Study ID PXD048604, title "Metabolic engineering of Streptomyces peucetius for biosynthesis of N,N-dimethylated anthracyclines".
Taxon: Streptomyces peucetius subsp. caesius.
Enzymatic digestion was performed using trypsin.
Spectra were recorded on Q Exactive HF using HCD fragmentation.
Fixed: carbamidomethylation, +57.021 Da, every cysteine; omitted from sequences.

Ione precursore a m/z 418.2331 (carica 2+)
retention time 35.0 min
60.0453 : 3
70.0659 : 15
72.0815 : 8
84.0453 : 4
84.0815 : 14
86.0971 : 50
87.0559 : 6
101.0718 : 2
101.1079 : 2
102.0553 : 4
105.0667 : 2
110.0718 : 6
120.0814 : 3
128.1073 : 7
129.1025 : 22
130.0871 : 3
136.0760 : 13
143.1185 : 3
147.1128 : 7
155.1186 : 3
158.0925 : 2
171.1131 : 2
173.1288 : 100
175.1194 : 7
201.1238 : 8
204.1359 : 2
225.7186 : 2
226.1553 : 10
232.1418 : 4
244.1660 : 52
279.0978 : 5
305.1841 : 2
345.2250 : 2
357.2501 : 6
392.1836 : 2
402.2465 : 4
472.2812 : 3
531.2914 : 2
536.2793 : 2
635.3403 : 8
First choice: SIYDIPK
Reliability: almost certain
Not ruled out: none
Formula: C39H62N8O12; Calculated monoisotopic mass: 834.4487 Da; Intensity explained: 81%; Bonds covered: 5 of 6; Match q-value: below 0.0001; Protein: CTP synthase (pyrG, A0ABY6I309); Taxon: Streptomyces peucetius; Precursor neutral mass: 834.452 Da; Order not shown by the fragments: S1-I2
Ion assignments:
a1 60.0453
Imm-P 70.0659
Imm-K-NH3 84.0815
Imm-L/I 86.0971
Imm-K 101.1079
y1-H2O 129.1025
y1-NH3 130.0871
Imm-Y 136.0760
y1 147.1128
a2 173.1288
b2 201.1238
y2-H2O 226.1553
y2 244.1660
int. YD 279.0978
y3 357.2501
int. IYD 392.1836
y4 472.2812
y5 635.3403